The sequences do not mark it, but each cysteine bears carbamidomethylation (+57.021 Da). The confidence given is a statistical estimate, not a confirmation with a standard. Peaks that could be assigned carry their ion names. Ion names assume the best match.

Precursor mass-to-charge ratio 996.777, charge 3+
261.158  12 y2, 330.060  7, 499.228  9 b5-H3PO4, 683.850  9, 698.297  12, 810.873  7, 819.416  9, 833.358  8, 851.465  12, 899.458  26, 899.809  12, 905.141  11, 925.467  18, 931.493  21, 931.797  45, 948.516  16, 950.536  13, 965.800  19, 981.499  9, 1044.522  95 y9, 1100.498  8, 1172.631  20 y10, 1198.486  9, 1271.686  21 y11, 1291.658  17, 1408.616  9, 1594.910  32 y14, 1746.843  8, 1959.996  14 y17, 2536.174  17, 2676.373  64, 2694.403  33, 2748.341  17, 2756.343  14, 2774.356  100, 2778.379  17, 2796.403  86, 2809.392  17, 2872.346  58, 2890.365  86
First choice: RTGS(ph)DHT(ph)NPTS(ph)PLLVKPSDLLEENK
Reliability: long shot, 30%
Also possible: RTGS(ph)DHTNPT(ph)S(ph)PLLVKPSDLLEENK (long shot, 15%); RT(ph)GSDHT(ph)NPTS(ph)PLLVKPSDLLEENK (long shot, 15%); RT(ph)GSDHTNPT(ph)S(ph)PLLVKPSDLLEENK (long shot, 10%)
The site of the modification is ambiguous.

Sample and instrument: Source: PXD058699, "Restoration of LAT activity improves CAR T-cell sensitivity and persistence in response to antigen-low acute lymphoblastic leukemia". Origin (species): Homo sapiens. Protein cleavage by trypsin. Measured on Q Exactive HF-X. These are deconvoluted peaks, so an ion of higher charge, the precursor included, can appear at its 1+ m/z.